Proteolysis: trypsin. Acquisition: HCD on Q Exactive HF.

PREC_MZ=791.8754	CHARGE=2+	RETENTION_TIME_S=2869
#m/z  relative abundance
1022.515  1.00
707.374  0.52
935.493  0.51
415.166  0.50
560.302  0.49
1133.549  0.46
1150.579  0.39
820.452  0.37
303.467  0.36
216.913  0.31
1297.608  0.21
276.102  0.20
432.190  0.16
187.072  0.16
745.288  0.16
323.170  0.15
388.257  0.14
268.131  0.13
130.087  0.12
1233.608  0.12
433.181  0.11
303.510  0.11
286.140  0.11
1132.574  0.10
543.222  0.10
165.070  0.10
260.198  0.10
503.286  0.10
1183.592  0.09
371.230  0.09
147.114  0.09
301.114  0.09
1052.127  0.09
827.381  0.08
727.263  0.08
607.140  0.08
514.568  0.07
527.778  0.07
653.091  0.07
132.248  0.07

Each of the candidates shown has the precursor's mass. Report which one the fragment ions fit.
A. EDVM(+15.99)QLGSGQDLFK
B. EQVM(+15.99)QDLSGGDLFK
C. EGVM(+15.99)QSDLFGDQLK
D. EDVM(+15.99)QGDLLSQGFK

It is C, EGVM(+15.99)QSDLFGDQLK. Compare the matched b and y ions: 2 for A, 1 for B, 14 for C and 1 for D.

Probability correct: 99%
Interpreted peaks:
ion	m/z
y1-NH3	130.087
y1	147.114
b2	187.072
y2	260.198
b3-H2O	268.131
int M(+15.99)Q	276.102
b3	286.140
int GDQ	301.114
y3-NH3	371.230
y3	388.257
b4-H2O	415.166
int GVM(+15.99)Q	432.190
b4	433.181
y4	503.286
b5-H2O	543.222
y5	560.302
y6	707.374
b7-H2O	745.288
y7	820.452
y8	935.493
y9	1022.515
y10-H2O	1132.574
y10-NH3	1133.549
y10	1150.579
y11-CH4SO	1233.608
y11	1297.608